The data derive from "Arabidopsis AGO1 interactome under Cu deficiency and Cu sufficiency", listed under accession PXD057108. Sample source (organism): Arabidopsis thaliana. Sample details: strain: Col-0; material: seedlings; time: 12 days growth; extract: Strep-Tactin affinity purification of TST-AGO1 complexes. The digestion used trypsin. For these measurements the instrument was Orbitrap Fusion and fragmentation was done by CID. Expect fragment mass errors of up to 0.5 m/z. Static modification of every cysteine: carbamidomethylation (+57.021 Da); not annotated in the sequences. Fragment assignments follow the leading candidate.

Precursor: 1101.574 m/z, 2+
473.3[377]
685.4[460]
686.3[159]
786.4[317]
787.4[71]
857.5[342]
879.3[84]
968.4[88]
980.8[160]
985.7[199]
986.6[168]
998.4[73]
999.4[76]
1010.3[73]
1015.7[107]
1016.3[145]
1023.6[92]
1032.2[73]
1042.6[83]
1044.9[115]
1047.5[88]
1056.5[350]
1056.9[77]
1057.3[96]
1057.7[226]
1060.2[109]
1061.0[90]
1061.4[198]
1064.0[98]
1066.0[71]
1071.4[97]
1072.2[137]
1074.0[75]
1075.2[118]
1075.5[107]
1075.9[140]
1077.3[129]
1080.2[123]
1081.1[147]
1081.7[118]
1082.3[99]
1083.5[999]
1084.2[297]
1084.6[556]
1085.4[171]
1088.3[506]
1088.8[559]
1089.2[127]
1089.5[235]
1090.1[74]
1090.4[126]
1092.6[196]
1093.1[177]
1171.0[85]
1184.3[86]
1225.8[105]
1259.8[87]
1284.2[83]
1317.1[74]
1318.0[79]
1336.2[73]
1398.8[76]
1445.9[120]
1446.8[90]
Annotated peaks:
473.3 → y4
685.4 → y6
786.4 → y7
857.5 → y8
1056.5 → y10
1445.9 → y13
980.8 → y18++
1398.8 → b13-H2O
1092.6 → p-H2O++
686.3 → y6 M+1
787.4 → y7 M+1
1446.8 → y13 M+1
Plausible peptides: {"EIGQSLEEFLAQATPDKGLR": "90%"}
Formula: C96H156N26O33; Calculated monoisotopic mass: 2201.1328 Da; Explained intensity: 25%; Bonds covered: 7 of 19; Specificity: one end was not made by the enzyme; Order not fixed by the main ion series: E1-I2, G3-E7, E8-L10, A11-Q12, P15-D16, K17-R20